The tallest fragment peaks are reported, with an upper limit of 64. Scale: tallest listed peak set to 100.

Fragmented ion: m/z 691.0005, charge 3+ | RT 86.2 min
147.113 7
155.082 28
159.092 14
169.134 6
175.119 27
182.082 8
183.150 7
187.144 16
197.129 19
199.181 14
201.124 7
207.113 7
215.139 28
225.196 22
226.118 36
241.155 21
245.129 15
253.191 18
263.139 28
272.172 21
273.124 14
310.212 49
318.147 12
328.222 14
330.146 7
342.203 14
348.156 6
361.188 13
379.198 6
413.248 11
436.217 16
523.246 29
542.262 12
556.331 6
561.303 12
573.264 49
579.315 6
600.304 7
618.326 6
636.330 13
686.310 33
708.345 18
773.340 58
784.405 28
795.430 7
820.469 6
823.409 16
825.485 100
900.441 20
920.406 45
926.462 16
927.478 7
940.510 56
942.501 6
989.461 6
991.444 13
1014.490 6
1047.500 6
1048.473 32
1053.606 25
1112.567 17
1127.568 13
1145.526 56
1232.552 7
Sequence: (+42.01)-TFGPPPSLSPGAFSYSSSSR [85%]
PTMs: acetylation on the N-terminus | Elemental formula: C93H135N23O31 | Theoretical neutral mass: 2069.9694 Da | Mass error: +4.9 ppm | Bond coverage: 12 of 19 | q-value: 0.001 | Measured neutral mass: 2069.980 Da
Peak assignments:
175.119	y1 +R
436.217	y4 +SSS
523.246	y5 +S
686.310	y6 +Y
773.340	y7 +S
920.406	y8 +F
991.444	y9 +A
1048.473	y10 +G
1145.526	y11 +P
573.264	y11²⁺
1232.552	y12 +S
348.156	b3 +(+42.01)-TFG
542.262	b5 +PP
926.462	b9
245.129	y2-NH3
273.124	b2-H2O
330.146	b3-H2O
708.345	b7-H2O
263.139	a2
226.118	int(PGA)
379.198	int(PPPS)
579.315	int(PPPSLS)

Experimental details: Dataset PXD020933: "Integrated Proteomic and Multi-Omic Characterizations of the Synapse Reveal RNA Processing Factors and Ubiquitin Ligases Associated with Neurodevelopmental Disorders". Species in the dataset: Homo sapiens and Mus musculus. enzyme=trypsin. The mass spectrometer used was Q Exactive, with HCD as the fragmentation method.